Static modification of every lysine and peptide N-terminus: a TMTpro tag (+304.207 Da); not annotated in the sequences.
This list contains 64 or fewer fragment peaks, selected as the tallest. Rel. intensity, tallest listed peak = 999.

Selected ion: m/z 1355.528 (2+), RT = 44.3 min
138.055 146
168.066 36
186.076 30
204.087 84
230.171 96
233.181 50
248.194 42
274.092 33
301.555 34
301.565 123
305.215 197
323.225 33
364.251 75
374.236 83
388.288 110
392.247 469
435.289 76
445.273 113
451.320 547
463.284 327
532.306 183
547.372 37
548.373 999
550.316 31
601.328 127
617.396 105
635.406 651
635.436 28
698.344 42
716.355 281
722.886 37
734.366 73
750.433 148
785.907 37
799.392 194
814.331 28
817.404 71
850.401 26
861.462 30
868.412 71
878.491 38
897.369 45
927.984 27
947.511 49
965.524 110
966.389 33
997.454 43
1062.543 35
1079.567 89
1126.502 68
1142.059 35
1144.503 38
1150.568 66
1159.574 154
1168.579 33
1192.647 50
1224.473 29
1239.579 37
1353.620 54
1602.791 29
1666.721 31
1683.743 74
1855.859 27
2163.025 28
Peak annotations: nothing assigned
Peptide: no confident match

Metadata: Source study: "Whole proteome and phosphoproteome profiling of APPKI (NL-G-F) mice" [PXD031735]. Sample: Mus musculus. Brain proteome and phosphoproteome of APP knock-in (NL-G-F) mice were profiled with TMT labelling and compared with wild type controls to understand molecular changes in amyloid pathology. Conditions of this sample: material: brain. The enzyme used for digestion was trypsin. Instrument: Q Exactive HF, HCD.